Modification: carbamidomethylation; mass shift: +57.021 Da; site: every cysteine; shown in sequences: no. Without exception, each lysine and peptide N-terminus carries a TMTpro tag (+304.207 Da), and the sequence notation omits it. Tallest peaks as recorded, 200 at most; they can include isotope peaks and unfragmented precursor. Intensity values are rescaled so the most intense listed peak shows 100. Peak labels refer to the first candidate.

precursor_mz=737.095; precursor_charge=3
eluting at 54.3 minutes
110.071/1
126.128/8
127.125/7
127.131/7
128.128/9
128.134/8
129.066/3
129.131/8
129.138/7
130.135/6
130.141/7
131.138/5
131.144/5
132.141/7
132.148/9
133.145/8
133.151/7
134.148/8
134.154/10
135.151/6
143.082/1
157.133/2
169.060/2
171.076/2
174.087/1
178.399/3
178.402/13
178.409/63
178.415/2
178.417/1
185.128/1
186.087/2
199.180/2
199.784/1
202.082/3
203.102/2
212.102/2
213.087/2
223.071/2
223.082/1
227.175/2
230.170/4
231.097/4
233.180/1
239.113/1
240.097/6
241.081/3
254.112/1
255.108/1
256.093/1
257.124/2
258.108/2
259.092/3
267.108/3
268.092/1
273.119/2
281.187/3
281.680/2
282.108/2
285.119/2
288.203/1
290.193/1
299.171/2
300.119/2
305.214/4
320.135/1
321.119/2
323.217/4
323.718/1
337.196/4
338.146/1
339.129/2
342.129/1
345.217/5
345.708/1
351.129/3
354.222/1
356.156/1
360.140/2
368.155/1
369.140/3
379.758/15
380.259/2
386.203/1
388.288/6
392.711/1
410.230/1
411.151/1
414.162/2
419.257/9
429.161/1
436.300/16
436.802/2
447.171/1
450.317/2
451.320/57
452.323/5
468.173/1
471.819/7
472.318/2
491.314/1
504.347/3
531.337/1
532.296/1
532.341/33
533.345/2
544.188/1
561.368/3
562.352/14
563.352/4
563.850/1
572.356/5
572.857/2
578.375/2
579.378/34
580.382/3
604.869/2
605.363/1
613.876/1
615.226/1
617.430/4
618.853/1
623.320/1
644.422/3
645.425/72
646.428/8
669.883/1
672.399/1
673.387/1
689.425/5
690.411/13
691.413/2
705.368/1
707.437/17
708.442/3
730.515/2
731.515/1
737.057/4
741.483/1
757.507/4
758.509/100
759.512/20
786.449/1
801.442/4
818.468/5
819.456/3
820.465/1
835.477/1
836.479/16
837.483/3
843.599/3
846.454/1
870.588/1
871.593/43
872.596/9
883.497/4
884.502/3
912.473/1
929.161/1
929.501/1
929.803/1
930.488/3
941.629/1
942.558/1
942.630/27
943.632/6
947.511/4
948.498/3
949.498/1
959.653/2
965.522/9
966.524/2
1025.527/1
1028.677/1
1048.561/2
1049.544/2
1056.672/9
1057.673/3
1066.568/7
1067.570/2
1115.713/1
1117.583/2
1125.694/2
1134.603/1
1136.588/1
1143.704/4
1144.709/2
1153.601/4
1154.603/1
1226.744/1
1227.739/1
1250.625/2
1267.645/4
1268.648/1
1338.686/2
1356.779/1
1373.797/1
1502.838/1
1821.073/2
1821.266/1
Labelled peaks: 451.320 y1, 579.378 y2, 290.193 y2++, 707.437 y3, 354.222 y3++, 836.479 y4, 965.522 y5, 1066.568 y6, 1153.601 y7, 1267.645 y8, 1338.686 y9, 419.257 b1, 532.341 b2, 645.425 b3, 758.509 b4, 871.593 b5, 942.630 b6, 1056.672 b7, 1143.704 b8, 1373.797 b10, 1502.838 b11, 561.368 y2-H2O, 562.352 y2-NH3, 281.680 y2-NH3++, 689.425 y3-H2O, 690.411 y3-NH3, 345.708 y3-NH3++, 818.468 y4-H2O, 819.456 y4-NH3, 410.230 y4-NH3++, 947.511 y5-H2O, 948.498 y5-NH3, 1048.561 y6-H2O, 1049.544 y6-NH3, 1250.625 y8-NH3, 741.483 b4-NH3, 1125.694 b8-H2O, 1226.744 b9-H2O, 1356.779 b10-NH3, 504.347 a2, 617.430 a3, 730.515 a4, 843.599 a5, 1028.677 a7, 1115.713 a8, 157.133 int(LA-CO), 174.087 int(NS-CO), 185.128 int(LA), 186.087 int(AN), 199.180 int(LL-CO), 202.082 int(NS), 203.102 int(TE-CO), 213.087 int(TE-H2O), 227.175 int(LL), 231.097 int(TE), 240.097 int(EQ-H2O), 241.081 int(EE-H2O), 255.108 int(ANS-H2O), 257.124 int(QQ), 258.108 int(EQ), 259.092 int(EE), 273.119 int(ANS), 299.171 int(LAN), 342.129 int(TEE-H2O), 360.140 int(TEE), 386.203 int(LANS), 447.171 int(STEE), 305.214 tag ion, 126.128 reporter ion, 127.125 reporter ion, 127.131 reporter ion, 128.128 reporter ion, 128.134 reporter ion, 129.131 reporter ion, 129.138 reporter ion, 130.135 reporter ion, 130.141 reporter ion, 131.138 reporter ion, 131.144 reporter ion, 132.141 reporter ion, 132.148 reporter ion, 133.145 reporter ion, 133.151 reporter ion, 134.148 reporter ion, 134.154 reporter ion, 135.151 reporter ion, 452.323 y1 iso1, 533.345 b2 iso1, 563.352 y2-NH3 iso1, 580.382 y2 iso1, 646.428 b3 iso1, 691.413 y3-NH3 iso1, 708.442 y3 iso1, 731.515 a4 iso1, 759.512 b4 iso1, 820.465 y4-NH3 iso1, 837.483 y4 iso1, 872.596 b5 iso1, 943.632 b6 iso1, 949.498 y5-NH3 iso1, 966.524 y5 iso1, 1057.673 b7 iso1, 1067.570 y6 iso1, 1144.709 b8 iso1, 1154.603 y7 iso1, 1227.739 b9-H2O iso1, 1268.648 y8 iso1
What it could be: {"NLLLLANSTEEQQK": "99%"}
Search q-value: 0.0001
Observed mass: 2208.263 Da
Residues the ladder does not order: none

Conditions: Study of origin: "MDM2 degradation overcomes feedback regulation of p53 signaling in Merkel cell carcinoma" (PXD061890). This sample is of Homo sapiens origin. Cells lysed in 8 M urea/EPPS, reduced (TCEP), alkylated (iodoacetamide), methanol-chloroform precipitated, trypsin digested, TMT labelled and fractionated; analysed on Orbitrap Fusion Lumos. Proteins were subjected to digestion with trypsin. For these measurements the instrument was Orbitrap Fusion Lumos and fragmentation was done by HCD.